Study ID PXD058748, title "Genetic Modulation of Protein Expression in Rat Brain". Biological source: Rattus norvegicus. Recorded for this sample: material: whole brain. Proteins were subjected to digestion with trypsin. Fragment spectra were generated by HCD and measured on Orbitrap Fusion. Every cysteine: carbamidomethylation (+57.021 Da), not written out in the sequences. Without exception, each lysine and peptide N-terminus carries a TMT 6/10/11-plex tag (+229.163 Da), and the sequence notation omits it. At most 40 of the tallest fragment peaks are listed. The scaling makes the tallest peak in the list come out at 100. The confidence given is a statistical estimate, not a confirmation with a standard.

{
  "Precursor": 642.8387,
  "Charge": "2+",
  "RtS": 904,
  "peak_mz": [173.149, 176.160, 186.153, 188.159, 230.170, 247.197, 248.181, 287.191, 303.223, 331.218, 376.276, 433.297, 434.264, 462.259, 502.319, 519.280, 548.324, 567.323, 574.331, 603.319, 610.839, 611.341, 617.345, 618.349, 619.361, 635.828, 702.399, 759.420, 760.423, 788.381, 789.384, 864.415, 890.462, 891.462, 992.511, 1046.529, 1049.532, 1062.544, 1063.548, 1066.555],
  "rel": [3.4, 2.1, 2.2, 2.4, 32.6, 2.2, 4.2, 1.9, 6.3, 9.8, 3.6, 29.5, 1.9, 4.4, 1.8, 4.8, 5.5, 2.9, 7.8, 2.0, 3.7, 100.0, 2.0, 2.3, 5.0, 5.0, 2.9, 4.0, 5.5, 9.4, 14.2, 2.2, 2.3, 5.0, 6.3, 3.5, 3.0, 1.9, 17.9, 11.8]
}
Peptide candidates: {"TMGM[Oxidation]ADGK": "99%"}
Molecular formula: C47[13C]8H95N11[15N]2O17S2 | Calculated monoisotopic mass: 1283.6619 Da | Intensity explained: 37% | Bond coverage: 7 of 7 | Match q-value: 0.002 | Protein: Deubiquitinating protein VCPIP1 (Vcpip1, Q8CF97) | Protein positions: 930-937 | Measured neutral mass: 1283.663 Da | Order not shown by the fragments: none
Annotated peaks: {"tag ion": 230.170, "y2+": 433.297, "b1+": 331.218, "b6-CH4SO+": 788.381, "a1+": 303.223, "y3+": 548.324, "y4+": 619.361, "b3+": 519.280, "b2+": 462.259, "y6-CH4SO+": 759.420, "precursor-CH4SO++": 610.839, "y1+": 376.276, "y5-CH4SO+": 702.399, "y7-CH4SO+": 890.462, "a2+": 434.264}